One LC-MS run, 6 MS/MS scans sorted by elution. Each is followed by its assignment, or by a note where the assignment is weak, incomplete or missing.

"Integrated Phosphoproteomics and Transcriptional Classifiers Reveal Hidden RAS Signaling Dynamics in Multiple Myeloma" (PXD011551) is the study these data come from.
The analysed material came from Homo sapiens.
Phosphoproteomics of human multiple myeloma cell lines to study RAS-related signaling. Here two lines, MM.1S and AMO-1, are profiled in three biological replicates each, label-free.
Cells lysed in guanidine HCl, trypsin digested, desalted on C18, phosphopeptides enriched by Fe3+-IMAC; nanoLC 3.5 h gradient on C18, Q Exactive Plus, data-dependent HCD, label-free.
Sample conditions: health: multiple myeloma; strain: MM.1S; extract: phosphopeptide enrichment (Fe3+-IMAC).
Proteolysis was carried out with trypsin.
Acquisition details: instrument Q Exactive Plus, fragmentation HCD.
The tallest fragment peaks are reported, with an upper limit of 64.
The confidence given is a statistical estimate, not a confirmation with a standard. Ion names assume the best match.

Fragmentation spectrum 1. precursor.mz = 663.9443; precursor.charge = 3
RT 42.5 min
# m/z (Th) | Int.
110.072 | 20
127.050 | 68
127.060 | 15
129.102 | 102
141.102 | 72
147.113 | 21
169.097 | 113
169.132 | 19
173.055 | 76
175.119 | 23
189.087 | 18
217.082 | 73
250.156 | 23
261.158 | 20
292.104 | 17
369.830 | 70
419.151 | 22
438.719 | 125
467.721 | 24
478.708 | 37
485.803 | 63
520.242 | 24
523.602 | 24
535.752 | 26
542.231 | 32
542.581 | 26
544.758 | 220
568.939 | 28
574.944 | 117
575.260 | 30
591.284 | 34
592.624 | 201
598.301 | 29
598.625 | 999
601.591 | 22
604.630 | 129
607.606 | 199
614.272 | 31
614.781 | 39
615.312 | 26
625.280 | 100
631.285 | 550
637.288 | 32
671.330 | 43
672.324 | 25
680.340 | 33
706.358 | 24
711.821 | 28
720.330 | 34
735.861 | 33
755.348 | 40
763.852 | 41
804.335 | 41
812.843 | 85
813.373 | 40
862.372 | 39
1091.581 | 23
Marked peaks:
175.119 y(1)
520.242 y(6)
591.284 y(7)
720.330 y(8)
438.719 y(9)++
544.758 y(11)++
169.097 b(2)
535.752 y(11)-H2O++
812.843 y(16)-H3PO4++
862.372 y(17)-H3PO4++
250.156 b(3)-H2O
804.335 b(8)-H3PO4
141.102 a(2)
631.285 prec-H3PO4+++
Proposed peptides: {"APVS[Phospho]GSRS[Phospho]PDREASGSGGR": "50%", "APVSGS[Phospho]RS[Phospho]PDREASGSGGR": "30%", "APVS[Phospho]GS[Phospho]RSPDREASGSGGR": "5%"}
Positional isomers that this scan does not fully resolve.

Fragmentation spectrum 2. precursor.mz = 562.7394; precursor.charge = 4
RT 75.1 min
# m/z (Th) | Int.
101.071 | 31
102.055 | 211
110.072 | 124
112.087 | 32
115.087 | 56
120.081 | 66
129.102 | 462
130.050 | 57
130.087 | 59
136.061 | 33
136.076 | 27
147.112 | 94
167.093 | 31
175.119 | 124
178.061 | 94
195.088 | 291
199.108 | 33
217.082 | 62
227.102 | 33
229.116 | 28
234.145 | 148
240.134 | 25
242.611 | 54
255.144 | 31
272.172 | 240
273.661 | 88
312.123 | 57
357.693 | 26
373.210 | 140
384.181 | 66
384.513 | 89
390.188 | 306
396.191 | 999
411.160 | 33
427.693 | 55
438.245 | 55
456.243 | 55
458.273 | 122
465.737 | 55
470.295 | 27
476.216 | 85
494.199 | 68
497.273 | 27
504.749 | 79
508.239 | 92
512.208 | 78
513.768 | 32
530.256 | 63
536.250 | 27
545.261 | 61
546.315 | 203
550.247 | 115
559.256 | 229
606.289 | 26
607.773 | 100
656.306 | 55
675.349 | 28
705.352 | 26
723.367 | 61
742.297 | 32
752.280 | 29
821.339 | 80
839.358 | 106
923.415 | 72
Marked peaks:
147.112 y(1)
373.210 y(3)
742.297 y(6)
839.358 y(7)
195.088 b(2)
411.160 b(4)
512.208 b(5)
427.693 b(8)++
476.216 b(9)++
129.102 y(1)-H2O
130.087 y(1)-NH3
456.243 y(4)-H3PO4
821.339 y(7)-H2O
494.199 b(5)-H2O
312.123 b(6)-H2O++
559.256 b(11)-H3PO4++
607.773 b(12)-H3PO4++
656.306 b(13)-H3PO4++
167.093 a(2)
102.055 E immonium
110.072 H immonium
112.087 R-NH3 immonium
Proposed peptides: {"GHTDTEGRPPS[Phospho]PPPTST[Phospho]PEK": "85%", "GHTDTEGRPPS[Phospho]PPPTS[Phospho]TPEK": "5%"}
Positional isomers that this scan does not fully resolve.
Bond coverage: 9 of 19

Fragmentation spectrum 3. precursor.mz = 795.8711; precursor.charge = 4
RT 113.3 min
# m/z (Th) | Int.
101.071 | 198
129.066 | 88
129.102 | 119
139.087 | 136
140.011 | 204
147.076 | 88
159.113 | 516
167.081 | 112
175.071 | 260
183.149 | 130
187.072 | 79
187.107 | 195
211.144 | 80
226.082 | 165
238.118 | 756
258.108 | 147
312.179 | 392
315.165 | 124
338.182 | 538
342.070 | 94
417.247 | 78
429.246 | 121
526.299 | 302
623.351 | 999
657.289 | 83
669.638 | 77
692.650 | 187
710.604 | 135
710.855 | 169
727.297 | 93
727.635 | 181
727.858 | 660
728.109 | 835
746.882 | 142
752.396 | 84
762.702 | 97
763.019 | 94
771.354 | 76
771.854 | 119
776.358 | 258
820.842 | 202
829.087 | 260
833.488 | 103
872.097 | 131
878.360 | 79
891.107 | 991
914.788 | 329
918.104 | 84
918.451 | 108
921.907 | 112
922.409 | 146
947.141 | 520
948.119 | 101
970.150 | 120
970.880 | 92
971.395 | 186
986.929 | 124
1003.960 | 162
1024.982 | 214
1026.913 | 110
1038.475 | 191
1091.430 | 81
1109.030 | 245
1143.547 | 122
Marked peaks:
429.246 y(4)
526.299 y(5)
623.351 y(6)
312.179 y(6)++
833.488 y(8)
417.247 y(8)++
752.396 y(22)+++
829.087 y(24)+++
872.097 y(25)+++
891.107 y(26)+++
914.788 y(27)+++
947.141 y(28)+++
710.604 y(28)++++
175.071 b(2)
342.070 b(3)
129.102 y(1)-H2O
315.165 y(3)-NH3
147.076 a(2)
258.108 internal AGE
101.071 Q immonium
710.855 y(28)++++ 13C
Proposed peptides: {"SSS[Phospho]PAGETEGDREPQARPGEGTAPLPPPGQK": "80%"}

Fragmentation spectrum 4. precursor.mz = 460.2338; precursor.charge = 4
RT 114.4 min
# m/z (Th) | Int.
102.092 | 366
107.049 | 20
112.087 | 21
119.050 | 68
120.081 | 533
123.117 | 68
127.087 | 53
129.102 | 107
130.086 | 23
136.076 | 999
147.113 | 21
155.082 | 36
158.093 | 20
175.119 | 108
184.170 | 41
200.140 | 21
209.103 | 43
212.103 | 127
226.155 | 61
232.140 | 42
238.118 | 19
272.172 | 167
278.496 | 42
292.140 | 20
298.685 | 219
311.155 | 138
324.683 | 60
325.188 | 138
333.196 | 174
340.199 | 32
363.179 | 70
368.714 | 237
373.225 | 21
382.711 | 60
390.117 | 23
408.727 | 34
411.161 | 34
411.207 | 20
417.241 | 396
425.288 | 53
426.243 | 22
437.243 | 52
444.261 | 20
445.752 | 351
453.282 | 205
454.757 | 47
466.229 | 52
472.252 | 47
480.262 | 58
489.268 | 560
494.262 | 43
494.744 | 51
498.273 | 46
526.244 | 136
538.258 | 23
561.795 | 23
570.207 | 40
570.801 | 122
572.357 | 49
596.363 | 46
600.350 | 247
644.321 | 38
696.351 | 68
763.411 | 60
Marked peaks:
175.119 y(1)
272.172 y(2)
596.363 y(5)
298.685 y(5)++
466.229 y(8)++
311.155 y(8)+++
494.744 y(9)++
538.258 y(10)++
226.155 b(2)
340.199 b(3)
453.282 b(4)
600.350 b(5)
763.411 b(6)
158.093 y(1)-NH3
333.196 y(6)-H3PO4++
368.714 y(7)-H3PO4++
417.241 y(8)-H3PO4++
445.752 y(9)-H3PO4++
489.268 y(10)-H3PO4++
570.801 y(11)-H3PO4++
425.288 a(4)
572.357 a(5)
127.087 internal GP-CO
155.082 internal GP
212.103 internal PN
325.188 internal PNI
472.252 internal PNIF
112.087 R-NH3 immonium
120.081 F immonium
136.076 Y immonium
Proposed peptides: {"KPNIFYSGPAS[Phospho]PARPR": "99%"}
Bond coverage: 10 of 15 | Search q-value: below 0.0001

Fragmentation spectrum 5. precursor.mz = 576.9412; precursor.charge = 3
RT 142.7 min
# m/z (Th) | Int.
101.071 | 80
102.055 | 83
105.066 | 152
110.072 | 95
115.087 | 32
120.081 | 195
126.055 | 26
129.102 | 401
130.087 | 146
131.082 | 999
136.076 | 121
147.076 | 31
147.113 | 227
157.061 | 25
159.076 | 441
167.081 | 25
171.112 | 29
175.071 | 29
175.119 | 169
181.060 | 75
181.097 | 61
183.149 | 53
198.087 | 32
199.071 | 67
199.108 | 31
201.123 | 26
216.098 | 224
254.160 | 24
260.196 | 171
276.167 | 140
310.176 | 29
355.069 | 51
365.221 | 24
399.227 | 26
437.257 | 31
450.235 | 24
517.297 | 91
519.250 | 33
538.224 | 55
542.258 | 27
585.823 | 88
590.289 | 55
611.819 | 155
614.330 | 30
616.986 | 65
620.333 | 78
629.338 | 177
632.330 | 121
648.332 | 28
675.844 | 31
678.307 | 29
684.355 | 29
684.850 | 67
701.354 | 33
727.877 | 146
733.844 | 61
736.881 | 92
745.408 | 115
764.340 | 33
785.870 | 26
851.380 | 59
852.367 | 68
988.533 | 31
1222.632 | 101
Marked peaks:
147.113 y(1)
260.196 y(2)
517.297 y(4)
632.330 y(5)
745.408 y(6)
437.257 y(7)++
988.533 y(8)
785.870 y(13)++
159.076 b(2)
129.102 y(1)-H2O
130.087 y(1)-NH3
585.823 y(10)-H3PO4++
629.338 y(11)-H3PO4++
733.844 y(12)-NH3++
736.881 y(13)-H3PO4++
131.082 a(2)
198.087 internal SQ-H2O
216.098 internal SQ
101.071 Q immonium
102.055 E immonium
Proposed peptides: {"SASQSS[Phospho]LDKLDQELK": "90%", "SASQS[Phospho]SLDKLDQELK": "5%"}
Positional isomers that this scan does not fully resolve.
Bond coverage: 8 of 14

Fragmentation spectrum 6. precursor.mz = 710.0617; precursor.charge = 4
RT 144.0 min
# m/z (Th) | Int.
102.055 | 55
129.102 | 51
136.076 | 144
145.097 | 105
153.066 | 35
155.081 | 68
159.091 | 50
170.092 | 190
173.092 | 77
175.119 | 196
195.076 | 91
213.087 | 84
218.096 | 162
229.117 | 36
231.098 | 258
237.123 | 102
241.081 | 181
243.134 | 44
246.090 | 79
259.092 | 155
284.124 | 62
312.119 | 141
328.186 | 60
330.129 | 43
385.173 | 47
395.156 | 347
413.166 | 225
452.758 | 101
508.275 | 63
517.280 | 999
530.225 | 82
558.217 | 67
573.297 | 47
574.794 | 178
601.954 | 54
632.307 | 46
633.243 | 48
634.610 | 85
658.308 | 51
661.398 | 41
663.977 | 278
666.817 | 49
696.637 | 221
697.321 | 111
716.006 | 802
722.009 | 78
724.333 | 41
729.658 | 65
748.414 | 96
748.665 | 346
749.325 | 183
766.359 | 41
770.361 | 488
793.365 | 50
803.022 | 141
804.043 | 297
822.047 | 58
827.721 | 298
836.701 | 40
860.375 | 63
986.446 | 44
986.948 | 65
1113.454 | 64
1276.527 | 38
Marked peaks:
175.119 y(1)
748.414 y(7)
452.758 y(8)++
517.280 y(9)++
574.794 y(10)++
632.307 y(11)++
634.610 y(16)+++
696.637 y(17)+++
729.658 y(18)+++
748.665 y(19)+++
803.022 y(20)+++
836.701 y(21)+++
860.375 y(22)+++
259.092 b(2)
330.129 b(3)
508.275 y(9)-H2O++
666.817 y(12)-H3PO4++
724.333 y(13)-H3PO4++
241.081 b(2)-H2O
312.119 b(3)-H2O
413.166 b(4)-H2O
102.055 a(1)
231.098 a(2)
145.097 internal AT-CO
155.081 internal AT-H2O
173.092 internal AT
136.076 Y immonium
159.091 W immonium
Proposed peptides: {"EEATYGVWAERDS[Phospho]DDERPSFGGKR": "98%"}
Bond coverage: 13 of 23 | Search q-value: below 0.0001